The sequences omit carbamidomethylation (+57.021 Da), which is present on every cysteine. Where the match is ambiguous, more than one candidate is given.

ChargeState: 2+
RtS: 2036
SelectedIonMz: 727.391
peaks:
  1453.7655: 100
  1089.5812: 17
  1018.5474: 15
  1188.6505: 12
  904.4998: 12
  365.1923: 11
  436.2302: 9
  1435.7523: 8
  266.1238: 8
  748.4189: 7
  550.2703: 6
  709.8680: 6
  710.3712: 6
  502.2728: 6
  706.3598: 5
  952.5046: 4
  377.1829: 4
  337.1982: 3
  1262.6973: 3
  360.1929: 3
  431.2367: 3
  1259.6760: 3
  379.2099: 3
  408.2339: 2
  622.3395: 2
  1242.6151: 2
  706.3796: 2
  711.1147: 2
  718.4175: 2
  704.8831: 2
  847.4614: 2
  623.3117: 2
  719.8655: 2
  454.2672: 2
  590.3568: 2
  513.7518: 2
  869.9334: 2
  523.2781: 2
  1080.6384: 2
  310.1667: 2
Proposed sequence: GHAVANGVFVAAANR
Assignment confidence: confident
Intensity explained: 81%; Bonds covered: 9 of 14; Measured neutral mass: 1452.767 Da; Order not fixed by the main ion series: G1-H2, G7-V8, F9-V10, A13-R15
Matched peaks: 266.1238 is b3, 337.1982 is a4, 360.1929 is y3, 365.1923 is b4, 379.2099 is int HAVA, 408.2339 is a5, 431.2367 is y4, 436.2302 is b5, 502.2728 is y5, 550.2703 is b6, 706.3598 is b8, 748.4189 is y7, 904.4998 is y9, 952.5046 is b10, 1018.5474 is y10, 1089.5812 is y11, 1188.6505 is y12, 1259.6760 is y13, 1453.7655 is parent

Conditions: The sample comes from Flavobacterium johnsoniae. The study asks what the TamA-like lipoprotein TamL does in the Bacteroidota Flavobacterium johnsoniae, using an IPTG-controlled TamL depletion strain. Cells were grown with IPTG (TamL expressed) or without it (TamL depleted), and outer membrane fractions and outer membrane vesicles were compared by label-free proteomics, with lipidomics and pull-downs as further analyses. Recorded for this sample: medium: CYE medium. Digest: trypsin. Tandem mass spectra were obtained on timsTOF Pro.